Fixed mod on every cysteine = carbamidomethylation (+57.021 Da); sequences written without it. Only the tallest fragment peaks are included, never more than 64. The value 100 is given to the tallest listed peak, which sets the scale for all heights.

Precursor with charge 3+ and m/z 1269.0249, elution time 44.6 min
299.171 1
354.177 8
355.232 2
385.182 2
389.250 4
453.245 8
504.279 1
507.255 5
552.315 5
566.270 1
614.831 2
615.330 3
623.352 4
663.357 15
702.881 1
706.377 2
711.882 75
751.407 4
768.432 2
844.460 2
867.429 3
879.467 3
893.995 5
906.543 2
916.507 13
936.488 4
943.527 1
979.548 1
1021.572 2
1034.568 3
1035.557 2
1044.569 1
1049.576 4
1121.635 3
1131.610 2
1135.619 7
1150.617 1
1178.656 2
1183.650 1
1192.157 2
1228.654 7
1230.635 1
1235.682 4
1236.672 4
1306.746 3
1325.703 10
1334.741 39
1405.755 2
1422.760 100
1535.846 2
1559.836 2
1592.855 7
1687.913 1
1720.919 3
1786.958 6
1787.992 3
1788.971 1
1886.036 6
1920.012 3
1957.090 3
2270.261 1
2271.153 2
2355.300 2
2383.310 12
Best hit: ALGLISTLHQSGGVPQQVVAQQGLPPPSQPLTTDTIR [99%]
Modifications: none; Calculated mass: 3804.0534 Da; Backbone bonds with an ion: 23 of 36; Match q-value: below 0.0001; From protein: L-type lectin-like domain-containing protein (NEZAVI_LOCUS12442, A0A9P0MVE5); Observed mass: 3804.053 Da; Order taken from the database: A1-L4, I5-H9, Q10-S11, P15-Q16, P30-L31, T35-R37
Fragment annotation: 299.171 (VAQ internal), 354.177 (PQQ internal), 355.232 (b4), 385.182 (AQQG internal), 389.250 (y3), 453.245 (VPQQ internal), 504.279 (y4), 507.255 (PPPSQ internal), 552.315 (b11-H2O++), 614.831 (y11++), 615.330 (y11++ isotope), 623.352 (PQQVVA internal), 663.357 (y12++), 702.881 (y13-H2O++), 706.377 (y6), 711.882 (y13++), 768.432 (y14++), 844.460 (b17++), 893.995 (b18++), 906.543 (b9), 916.507 (y8), 943.527 (b19++), 1034.568 (b21-NH3++), 1044.569 (y9), 1121.635 (b11), 1131.610 (y10), 1135.619 (b23++), 1178.656 (b12), 1183.650 (b24-NH3++), 1192.157 (b24++), 1228.654 (y11), 1235.682 (b13), 1306.746 (a14), 1325.703 (y12), 1334.741 (b14), 1422.760 (y13), 1535.846 (y14), 1559.836 (b16), 1592.855 (y15), 1687.913 (b17), 1720.919 (y16), 1786.958 (b18), 1886.036 (b19), 1920.012 (y18), 1957.090 (b20), 2383.310 (b24)

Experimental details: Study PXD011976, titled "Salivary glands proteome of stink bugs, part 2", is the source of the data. Taxon: Nezara viridula. The proteins underwent trypsin digestion. MS/MS acquired on Q Exactive Plus.